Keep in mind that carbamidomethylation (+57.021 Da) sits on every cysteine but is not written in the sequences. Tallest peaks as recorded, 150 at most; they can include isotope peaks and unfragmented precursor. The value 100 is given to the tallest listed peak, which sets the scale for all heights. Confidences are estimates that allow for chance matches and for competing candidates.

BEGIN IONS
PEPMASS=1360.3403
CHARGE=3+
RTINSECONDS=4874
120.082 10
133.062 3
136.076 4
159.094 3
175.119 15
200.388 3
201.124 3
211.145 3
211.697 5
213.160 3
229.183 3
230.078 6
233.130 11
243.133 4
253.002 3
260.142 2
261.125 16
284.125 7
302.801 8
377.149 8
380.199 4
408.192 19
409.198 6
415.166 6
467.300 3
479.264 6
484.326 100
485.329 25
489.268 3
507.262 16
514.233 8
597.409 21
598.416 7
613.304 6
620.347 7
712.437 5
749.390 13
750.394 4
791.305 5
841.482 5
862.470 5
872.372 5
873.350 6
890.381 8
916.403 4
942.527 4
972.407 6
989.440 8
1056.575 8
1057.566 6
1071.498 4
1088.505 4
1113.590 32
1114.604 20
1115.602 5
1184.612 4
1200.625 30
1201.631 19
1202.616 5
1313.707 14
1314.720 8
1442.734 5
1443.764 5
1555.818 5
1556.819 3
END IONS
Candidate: NDFPGEMVVVDDLENTELPYFVLEISGNTEDIPLVR
Match probability: 0.99
Modified residues: none; Formula: C182H280N42O62S; Monoisotopic mass: 4077.9769 Da; Mass error: +5.4 ppm; Explained intensity: 81%; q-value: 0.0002; Observed mass: 4077.999 Da; Order taken from the database: N1-D2, P4-M7, D11-E24, P33-V35
Identified fragments:
120.082	immonium F
136.076	immonium Y
175.119	y_1
201.124	internal IS
211.145	internal LP
213.160	internal VL
230.078	b_2
233.130	internal PY-28
243.133	internal LE
261.125	internal PY
284.125	internal PGE
377.149	b_3
408.192	internal PYF
409.198	internal PYF M+1
415.166	internal PGEM
467.300	y_4-17
484.326	y_4
485.329	y_4 M+1
507.262	internal PYFV
514.233	internal PGEMV
597.409	y_5
598.416	y_5 M+1
613.304	internal PGEMVV
620.347	internal PYFVL
712.437	y_6
749.390	internal PYFVLE
750.394	internal PYFVLE M+1
791.305	b_7
841.482	y_7
872.372	b_8-18
873.350	b_8-17
890.381	b_8
942.527	y_8
972.407	b_9-17
989.440	b_9
1056.575	y_9
1088.505	b_10
1113.590	y_10
1200.625	y_11
1201.631	y_11 M+1
1313.707	y_12
1314.720	y_12 M+1

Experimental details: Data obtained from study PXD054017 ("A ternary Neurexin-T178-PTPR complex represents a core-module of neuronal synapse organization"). The study's record names Mus musculus and Rattus norvegicus. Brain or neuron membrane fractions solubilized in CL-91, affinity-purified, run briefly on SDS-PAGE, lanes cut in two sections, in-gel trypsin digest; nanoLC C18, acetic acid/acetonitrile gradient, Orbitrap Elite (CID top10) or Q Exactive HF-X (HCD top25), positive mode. Peptides were produced with trypsin as the protease. For these spectra the fragmentation method was HCD.